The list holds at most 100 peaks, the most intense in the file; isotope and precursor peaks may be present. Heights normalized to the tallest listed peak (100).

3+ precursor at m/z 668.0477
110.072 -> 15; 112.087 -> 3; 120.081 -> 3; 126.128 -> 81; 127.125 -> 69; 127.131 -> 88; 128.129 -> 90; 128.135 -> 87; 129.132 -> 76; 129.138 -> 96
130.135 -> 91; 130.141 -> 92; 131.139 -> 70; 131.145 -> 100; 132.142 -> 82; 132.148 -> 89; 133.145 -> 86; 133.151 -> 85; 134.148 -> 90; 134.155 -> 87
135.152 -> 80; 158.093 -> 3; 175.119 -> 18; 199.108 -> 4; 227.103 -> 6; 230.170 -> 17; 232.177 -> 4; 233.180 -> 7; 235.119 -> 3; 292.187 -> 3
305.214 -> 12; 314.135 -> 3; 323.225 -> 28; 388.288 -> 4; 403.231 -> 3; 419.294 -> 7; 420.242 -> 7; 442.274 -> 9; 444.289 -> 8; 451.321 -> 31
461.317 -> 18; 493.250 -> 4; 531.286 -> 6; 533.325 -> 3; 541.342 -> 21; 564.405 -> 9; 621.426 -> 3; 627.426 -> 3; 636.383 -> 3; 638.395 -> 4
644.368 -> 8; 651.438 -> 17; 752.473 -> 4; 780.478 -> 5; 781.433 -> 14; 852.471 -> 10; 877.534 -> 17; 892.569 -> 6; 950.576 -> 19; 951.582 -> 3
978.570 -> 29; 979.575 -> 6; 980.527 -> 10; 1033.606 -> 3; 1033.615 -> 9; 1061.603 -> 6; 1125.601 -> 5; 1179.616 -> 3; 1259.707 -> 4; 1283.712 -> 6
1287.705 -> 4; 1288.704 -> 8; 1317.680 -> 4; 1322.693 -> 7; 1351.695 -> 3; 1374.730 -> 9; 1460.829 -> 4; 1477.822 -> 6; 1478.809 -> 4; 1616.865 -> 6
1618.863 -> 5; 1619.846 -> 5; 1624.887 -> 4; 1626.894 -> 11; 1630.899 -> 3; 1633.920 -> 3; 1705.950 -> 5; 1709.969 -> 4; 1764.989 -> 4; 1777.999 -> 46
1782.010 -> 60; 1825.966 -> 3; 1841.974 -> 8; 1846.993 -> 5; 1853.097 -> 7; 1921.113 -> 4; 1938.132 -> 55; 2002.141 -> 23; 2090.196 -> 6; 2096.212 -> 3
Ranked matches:
1. [+304.2071]-RPPPPEM[+15.9949]PESLK[+304.2071] | 0.99
Calculated monoisotopic mass: 2001.1214 Da
Precursor mass error: -0.1 ppm
From protein: Solute carrier family 25 member 3 (SLC25A3, Q00325)
Protein positions: 344-355
Measured neutral mass: 2001.121 Da
Peptide ends: one end was not made by the enzyme
Fragment assignments: 451.321 y1, 564.405 y2, 651.438 y3, 780.478 y4, 877.534 y5, 461.317 b1, 752.473 b4, 978.570 b6, 1125.601 b7, 1351.695 b9, 1283.712 y9-CH4SO, 1477.822 y11-CH4SO, 541.342 b2-NH3, 638.395 b3-NH3, 1061.603 b7-CH4SO, 1287.705 b9-CH4SO, 1374.730 b10-CH4SO, 627.426 a3, 950.576 a6, 2002.141 precursor, 314.135 int PES, 112.087 Imm-R-NH3, 305.214 intact tag, 126.128 reporter, 127.125 reporter, 127.131 reporter, 128.129 reporter, 128.135 reporter, 129.132 reporter, 129.138 reporter, 130.135 reporter, 130.141 reporter, 131.139 reporter, 131.145 reporter, 132.142 reporter, 132.148 reporter, 133.145 reporter, 133.151 reporter, 134.148 reporter, 134.155 reporter, 135.152 reporter, 951.582 a6+i, 979.575 b6+i

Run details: Biological source: Homo sapiens. The protease here was trypsin. The instrument in this experiment was Q Exactive HF-X. The software merged each recognised isotope cluster into one peak at charge 1.